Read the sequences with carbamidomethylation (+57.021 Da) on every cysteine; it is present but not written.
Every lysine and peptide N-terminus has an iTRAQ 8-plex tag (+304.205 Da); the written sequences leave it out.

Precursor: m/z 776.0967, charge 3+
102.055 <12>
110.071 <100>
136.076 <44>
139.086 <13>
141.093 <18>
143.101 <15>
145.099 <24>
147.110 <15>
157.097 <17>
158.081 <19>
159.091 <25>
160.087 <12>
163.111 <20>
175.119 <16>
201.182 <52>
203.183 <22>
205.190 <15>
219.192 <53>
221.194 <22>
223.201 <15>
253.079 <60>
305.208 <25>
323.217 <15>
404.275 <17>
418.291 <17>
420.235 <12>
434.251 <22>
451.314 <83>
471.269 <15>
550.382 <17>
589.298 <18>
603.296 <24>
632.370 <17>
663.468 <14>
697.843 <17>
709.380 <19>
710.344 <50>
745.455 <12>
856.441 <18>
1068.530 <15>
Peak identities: y1 +K = 451.314 | y2 +V = 550.382 | y3 +L = 663.468 | b1 +E = 434.251 | b3 +FQ = 709.380 | b4 +F = 856.441 | b6 +PD = 1068.530 | b7++ +H = 603.296 | b9++ +VD = 710.344 | imm. E = 102.055 | imm. H = 110.071
Best candidate: EFQFPDHVDMILVK (confidence 99%)
PTMs: only the fixed ones | Elemental formula: C94[13C]14H168N24[15N]2O28S | Backbone bonds with an ion: 9 of 13 | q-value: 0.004 | Source protein: SID1 transmembrane family member 1 (C7M84_007034, A0A3R7M6P4) | Location: 302-315 | Species: Penaeus vannamei | Stretches of unproven order: F2-Q3, P5-D6, V8-D9, M10-I11

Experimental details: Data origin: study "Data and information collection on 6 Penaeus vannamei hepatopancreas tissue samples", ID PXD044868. Sample organism: Penaeus vannamei. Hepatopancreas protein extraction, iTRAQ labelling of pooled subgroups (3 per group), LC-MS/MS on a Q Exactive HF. Experimental condition: material: hepatopancreas; treatment: white spot syndrome virus infection; time: 12 h post infection. Protein cleavage by trypsin. Instrument for these spectra: Q Exactive HF.